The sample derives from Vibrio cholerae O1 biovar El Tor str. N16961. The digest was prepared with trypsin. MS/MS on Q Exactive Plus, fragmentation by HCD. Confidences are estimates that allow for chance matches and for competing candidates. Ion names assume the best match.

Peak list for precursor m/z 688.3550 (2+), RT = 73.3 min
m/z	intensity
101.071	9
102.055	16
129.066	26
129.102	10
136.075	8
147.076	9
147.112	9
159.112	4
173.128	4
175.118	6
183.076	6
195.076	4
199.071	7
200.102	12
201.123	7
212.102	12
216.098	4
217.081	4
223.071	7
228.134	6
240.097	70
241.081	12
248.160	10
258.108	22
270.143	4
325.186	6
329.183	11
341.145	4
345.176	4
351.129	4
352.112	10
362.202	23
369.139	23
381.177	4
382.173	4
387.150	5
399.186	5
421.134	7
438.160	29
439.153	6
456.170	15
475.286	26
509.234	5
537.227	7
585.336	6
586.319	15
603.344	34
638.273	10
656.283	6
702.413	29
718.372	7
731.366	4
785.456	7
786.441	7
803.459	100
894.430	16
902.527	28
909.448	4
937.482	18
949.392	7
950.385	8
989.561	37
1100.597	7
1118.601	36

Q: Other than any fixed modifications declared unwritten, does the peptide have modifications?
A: No, nothing to report.

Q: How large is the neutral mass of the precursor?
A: The expression (m/z − 1.00728) × 2 evaluates to 1374.695 Da.

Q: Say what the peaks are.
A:
m/z 147.11: y1
m/z 248.16: y2
m/z 362.20: y3
m/z 475.29: y4
m/z 603.34: y5
m/z 702.41: y6
m/z 803.46: y7
m/z 902.53: y8
m/z 989.56: y9
m/z 1118.60: y10
m/z 258.11: b2
m/z 387.15: b3
m/z 129.10: y1-H2O
m/z 345.18: y3-NH3
m/z 585.34: y5-H2O
m/z 586.32: y5-NH3
m/z 785.46: y7-H2O
m/z 1100.60: y10-H2O
m/z 240.10: b2-H2O
m/z 241.08: b2-NH3
m/z 369.14: b3-H2O
m/z 456.17: b4-H2O
m/z 656.28: b6-H2O
m/z 102.06: a1
m/z 173.13: VT-CO internal
m/z 199.07: ES-H2O internal
m/z 201.12: VT internal
m/z 216.10: NT internal
m/z 217.08: ES internal
m/z 228.13: VQ internal
m/z 329.18: TVQ internal
m/z 101.07: imm. Q

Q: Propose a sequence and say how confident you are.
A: EQESVTVQLNTK
Estimated probability: 0.99
Also possible: none close

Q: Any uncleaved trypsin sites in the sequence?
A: No, none.

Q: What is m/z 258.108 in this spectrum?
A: m/z 258.108 corresponds to b2, i.e. the first 2 residues (EQ), charge 1+.

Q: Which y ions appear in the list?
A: y1, y2, y3, y4, y5, y6, y7, y8, y9 and y10.

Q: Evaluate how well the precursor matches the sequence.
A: m/z calculated: 688.3568. Resulting error: -2.6 ppm.